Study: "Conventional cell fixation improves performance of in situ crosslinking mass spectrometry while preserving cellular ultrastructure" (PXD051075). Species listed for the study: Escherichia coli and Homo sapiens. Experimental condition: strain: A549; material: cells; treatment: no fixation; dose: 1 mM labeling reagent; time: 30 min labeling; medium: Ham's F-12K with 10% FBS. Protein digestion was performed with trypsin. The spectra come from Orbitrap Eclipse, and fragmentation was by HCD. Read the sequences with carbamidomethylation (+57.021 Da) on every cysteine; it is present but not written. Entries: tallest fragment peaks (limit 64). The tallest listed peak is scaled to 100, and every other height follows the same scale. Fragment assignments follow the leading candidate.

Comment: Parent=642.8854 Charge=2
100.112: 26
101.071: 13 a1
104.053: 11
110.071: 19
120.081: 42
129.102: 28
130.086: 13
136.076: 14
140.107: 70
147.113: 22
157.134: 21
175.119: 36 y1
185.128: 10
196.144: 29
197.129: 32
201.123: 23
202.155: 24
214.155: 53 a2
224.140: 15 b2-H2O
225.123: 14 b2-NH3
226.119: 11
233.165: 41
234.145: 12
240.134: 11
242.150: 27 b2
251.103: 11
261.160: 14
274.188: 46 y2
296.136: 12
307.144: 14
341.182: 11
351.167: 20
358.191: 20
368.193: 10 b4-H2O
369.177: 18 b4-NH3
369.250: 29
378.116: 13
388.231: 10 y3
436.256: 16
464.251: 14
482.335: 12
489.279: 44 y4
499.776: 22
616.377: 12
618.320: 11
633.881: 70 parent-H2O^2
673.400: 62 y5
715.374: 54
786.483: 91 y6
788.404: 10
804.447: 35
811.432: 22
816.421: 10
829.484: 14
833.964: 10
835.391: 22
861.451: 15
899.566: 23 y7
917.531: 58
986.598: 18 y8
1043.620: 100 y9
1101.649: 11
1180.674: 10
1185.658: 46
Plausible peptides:
  QLGSILK(+56.03)TNVR - 0.90
Modified residues: propionylation on K7 | Chemical formula: C56H101N17O17 | Precursor error: +0.1 ppm | Intensity explained: 39% | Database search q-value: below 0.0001 | Protein's organism: Homo sapiens